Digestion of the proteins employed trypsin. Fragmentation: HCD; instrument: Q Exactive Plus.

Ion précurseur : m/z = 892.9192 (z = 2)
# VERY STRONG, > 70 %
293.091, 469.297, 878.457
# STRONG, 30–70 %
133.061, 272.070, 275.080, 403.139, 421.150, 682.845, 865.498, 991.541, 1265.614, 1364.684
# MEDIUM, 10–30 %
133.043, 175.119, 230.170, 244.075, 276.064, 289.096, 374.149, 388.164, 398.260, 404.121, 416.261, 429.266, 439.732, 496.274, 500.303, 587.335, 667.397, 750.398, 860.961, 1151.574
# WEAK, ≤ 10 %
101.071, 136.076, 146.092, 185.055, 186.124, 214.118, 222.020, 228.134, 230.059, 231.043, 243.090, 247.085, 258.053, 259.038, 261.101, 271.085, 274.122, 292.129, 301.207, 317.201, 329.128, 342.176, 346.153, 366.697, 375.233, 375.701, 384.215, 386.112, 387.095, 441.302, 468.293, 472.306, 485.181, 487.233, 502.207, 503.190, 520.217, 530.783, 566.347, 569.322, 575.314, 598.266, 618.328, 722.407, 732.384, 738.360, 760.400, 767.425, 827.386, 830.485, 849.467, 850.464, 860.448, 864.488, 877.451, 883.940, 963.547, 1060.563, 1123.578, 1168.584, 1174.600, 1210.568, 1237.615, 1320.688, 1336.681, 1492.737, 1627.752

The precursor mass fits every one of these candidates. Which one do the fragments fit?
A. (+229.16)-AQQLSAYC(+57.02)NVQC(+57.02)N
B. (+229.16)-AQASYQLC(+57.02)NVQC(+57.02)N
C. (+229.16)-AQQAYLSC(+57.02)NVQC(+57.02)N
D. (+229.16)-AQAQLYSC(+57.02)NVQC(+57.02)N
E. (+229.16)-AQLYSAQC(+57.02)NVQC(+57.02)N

B

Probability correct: 0.99
Matched peaks: y1 +N (133.061), y2 +C(+57.02) (293.091), y3 +Q (421.150), y4 +V (520.217), b1 +(+229.16)-A (301.207), b2 +Q (429.266), b3 +A (500.303), b4 +S (587.335), b5 +Y (750.398), b6 +Q (878.457), b7 +L (991.541), b8 +C(+57.02) (1151.574), b9 +N (1265.614), b10 +V (1364.684), b11 +Q (1492.737), y2-H2O (275.080), y2-NH3 (276.064), y3-H2O (403.139), y3-NH3 (404.121), y4-H2O (502.207), y4-NH3 (503.190), b4-H2O (569.322), b5-H2O (732.384), b6-H2O (860.448), a3 (472.306), a5 (722.407), a6 (850.464), a7 (963.547), a8 (1123.578), a9 (1237.615), a10 (1336.681), internal NV-CO (186.124), internal NV (214.118), internal VQ (228.134), internal QC(+57.02)-CO (261.101), internal LC(+57.02) (274.122), internal QC(+57.02) (289.096), internal YQ (292.129), internal NVQ (342.176), internal C(+57.02)NV (374.149), internal LC(+57.02)N (388.164), internal LC(+57.02)NV (487.233), imm(Q) (101.071), imm(C(cam)) (133.043), imm(Y) (136.076), intact tag (230.170)